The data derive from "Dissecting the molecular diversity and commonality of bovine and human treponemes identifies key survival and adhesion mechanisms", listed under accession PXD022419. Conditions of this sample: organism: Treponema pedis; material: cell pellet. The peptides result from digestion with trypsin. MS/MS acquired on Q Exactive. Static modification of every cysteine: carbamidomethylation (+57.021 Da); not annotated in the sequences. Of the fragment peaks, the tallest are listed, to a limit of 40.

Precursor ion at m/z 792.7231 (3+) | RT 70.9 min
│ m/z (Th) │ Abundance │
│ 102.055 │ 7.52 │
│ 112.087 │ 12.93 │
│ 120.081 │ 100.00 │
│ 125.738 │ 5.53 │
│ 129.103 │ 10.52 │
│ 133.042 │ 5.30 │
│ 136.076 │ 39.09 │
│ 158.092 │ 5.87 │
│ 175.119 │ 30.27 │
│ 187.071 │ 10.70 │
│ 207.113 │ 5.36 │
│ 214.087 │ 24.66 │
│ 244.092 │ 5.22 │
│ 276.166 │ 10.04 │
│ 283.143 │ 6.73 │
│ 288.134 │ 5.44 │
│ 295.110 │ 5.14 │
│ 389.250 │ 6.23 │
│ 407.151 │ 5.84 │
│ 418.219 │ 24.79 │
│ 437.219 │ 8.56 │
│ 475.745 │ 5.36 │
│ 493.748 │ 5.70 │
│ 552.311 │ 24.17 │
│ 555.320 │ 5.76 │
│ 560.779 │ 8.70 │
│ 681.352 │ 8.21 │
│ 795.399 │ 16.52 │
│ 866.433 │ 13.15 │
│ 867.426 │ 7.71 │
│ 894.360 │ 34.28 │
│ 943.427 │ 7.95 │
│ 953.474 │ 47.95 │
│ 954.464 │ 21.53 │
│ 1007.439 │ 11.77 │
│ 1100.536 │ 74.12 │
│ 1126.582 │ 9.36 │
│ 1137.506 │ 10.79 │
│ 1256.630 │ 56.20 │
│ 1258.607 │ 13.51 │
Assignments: E immonium at 102.055 | R-NH3 immonium at 112.087 | F immonium at 120.081 | Y immonium at 136.076 | y1-NH3 at 158.092 | y1 at 175.119 | int. EG at 187.071 | int. EN at 244.092 | y2 at 276.166 | b3-CH4SO at 288.134 | b2 at 295.110 | y3 at 389.250 | y4 at 552.311 | y5 at 681.352 | y6 at 795.399 | y7 at 866.433 | b8 at 894.360 | y8 at 953.474 | b9 at 1007.439 | y9 at 1100.536 | y11 at 1256.630 | b12-H2O at 1258.607
Proposed peptide: FM[+15.9949]GIEGENLIGVFSANEYLTR
Conf.: 99%
Close rivals: none
Modifications: oxidation on M2
Molecular formula: C106H162N26O34S
Monoisotopic mass: 2375.1467 Da
Backbone bonds with an ion: 13 of 20
Neutral mass: 2375.147 Da
Order not shown by the fragments: F1-M2, G3-N8, G11-V12